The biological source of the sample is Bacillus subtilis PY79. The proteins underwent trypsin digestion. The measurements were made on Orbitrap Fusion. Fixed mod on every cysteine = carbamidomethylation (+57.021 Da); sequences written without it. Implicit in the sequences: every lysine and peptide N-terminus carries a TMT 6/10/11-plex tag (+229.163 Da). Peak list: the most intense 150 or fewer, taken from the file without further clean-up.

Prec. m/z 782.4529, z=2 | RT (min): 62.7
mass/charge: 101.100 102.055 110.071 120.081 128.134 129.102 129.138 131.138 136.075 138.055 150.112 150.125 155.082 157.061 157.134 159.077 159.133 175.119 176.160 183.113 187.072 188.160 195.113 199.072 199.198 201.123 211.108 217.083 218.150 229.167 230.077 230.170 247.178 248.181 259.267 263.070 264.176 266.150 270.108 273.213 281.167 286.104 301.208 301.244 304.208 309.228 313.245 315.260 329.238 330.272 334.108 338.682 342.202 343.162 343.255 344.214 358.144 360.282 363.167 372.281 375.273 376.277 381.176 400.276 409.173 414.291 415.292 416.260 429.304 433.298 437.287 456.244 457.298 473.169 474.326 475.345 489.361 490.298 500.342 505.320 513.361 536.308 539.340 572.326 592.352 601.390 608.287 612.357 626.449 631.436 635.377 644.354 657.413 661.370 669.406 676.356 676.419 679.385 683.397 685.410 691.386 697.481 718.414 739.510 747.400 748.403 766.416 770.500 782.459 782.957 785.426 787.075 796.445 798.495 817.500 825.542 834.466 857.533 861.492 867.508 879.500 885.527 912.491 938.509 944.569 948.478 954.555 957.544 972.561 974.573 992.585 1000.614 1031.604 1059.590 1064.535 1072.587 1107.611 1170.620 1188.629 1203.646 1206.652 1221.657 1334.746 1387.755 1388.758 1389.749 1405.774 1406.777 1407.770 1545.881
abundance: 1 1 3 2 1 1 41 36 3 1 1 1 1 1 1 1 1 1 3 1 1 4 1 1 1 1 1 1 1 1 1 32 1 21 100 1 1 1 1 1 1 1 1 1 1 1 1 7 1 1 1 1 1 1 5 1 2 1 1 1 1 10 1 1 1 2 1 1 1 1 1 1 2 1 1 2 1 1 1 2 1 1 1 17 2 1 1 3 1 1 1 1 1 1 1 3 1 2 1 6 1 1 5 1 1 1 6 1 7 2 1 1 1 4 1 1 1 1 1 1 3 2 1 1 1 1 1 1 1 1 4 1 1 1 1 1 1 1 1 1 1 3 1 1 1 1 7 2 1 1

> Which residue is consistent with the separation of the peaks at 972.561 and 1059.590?
That is a gap of 87.029, so it matches serine (S) (residue mass 87.032).

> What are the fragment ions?
376.277 -> y1 +K, 505.320 -> y2 +E, 592.352 -> y3 +S, 679.385 -> y4 +S, 766.416 -> y5 +S, 879.500 -> y6 +L, 992.585 -> y7 +L, 1107.611 -> y8 +D, 1221.657 -> y9 +N, 343.255 -> b1 +I, 457.298 -> b2 +N, 572.326 -> b3 +D, 685.410 -> b4 +L, 798.495 -> b5 +L, 885.527 -> b6 +S, 972.561 -> b7 +S, 1059.590 -> b8 +S, 1188.629 -> b9 +E, 661.370 -> y4-H2O, 861.492 -> y6-H2O, 974.573 -> y7-H2O, 1203.646 -> y9-H2O, 867.508 -> b6-H2O, 954.555 -> b7-H2O, 1170.620 -> b9-H2O, 315.260 -> a1, 429.304 -> a2, 657.413 -> a4, 770.500 -> a5, 857.533 -> a6, 944.569 -> a7, 782.459 -> p 2+, 342.202 -> internal DLL, 343.162 -> internal NDL, 456.244 -> internal NDLL, 102.055 -> imm. E, 230.170 -> cleaved tag, 128.134 -> reporter, 129.138 -> reporter, 131.138 -> reporter, 782.957 -> p 2+ iso1

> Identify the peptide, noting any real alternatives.
INDLLSSSEK (0.99)